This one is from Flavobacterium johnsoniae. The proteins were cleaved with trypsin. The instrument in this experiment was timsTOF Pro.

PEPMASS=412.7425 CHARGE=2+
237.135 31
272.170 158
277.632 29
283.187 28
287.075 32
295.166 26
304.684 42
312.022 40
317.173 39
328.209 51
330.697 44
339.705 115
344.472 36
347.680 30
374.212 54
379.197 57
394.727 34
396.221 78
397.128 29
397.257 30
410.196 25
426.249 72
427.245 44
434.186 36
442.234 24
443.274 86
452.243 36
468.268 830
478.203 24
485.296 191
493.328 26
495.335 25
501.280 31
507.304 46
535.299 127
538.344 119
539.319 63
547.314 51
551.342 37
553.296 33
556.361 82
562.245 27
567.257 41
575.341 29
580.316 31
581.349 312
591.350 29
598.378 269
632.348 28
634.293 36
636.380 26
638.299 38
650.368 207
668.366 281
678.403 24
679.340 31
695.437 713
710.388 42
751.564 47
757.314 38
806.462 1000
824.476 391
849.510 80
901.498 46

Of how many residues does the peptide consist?
It contains 7 residues.

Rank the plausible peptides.
EPIGRPR
Certainty: strong, 95%

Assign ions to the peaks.
* 468.268 = y_4-NH3
* 695.437 = y_6
* 824.476 = precursor
* 581.349 = y_5-NH3
* 598.378 = y_5
* 650.368 = b_6
* 485.296 = y_4
* 272.170 = y_2
* 535.299 = b_5-H2O
* 339.705 = y_6-NH3++
* 379.197 = b_4-H2O
* 317.173 = b_6-NH3++
* 632.348 = b_6-H2O
* 678.403 = y_6-NH3

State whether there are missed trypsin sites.
Zero.

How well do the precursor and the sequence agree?
The theoretical value, m/z 412.7405, yields a relative error of +4.9 ppm.